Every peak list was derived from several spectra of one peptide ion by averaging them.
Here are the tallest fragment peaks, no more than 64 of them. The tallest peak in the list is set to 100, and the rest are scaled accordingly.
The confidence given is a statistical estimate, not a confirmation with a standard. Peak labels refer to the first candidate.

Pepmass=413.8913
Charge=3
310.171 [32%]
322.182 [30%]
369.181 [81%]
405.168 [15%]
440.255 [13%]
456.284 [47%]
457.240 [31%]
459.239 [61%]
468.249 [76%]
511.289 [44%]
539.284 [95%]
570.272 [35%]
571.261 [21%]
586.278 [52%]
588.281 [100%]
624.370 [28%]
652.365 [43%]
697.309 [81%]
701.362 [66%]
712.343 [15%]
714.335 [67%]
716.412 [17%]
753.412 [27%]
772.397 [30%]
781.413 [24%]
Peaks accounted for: y2 (322.18) | y3 (459.24) | y4 (588.28) | y5 (701.36) | y6 (772.40) | b3 (369.18) | b4 (468.25) | b5 (539.28) | b6 (652.37) | b7 (781.41) | y4-H2O (570.27) | a4 (440.26) | a5 (511.29) | a6 (624.37) | a7 (753.41)
Matches:
* RPDVALEHFR: 99%
Chemical formula: C55H86N18O15 | Theoretical neutral mass: 1238.6520 Da | Intensity explained: 67% | Order not shown by the fragments: R1-D3, F9-R10

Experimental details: Sample source (organism): Zea mays. Fragmented using CID.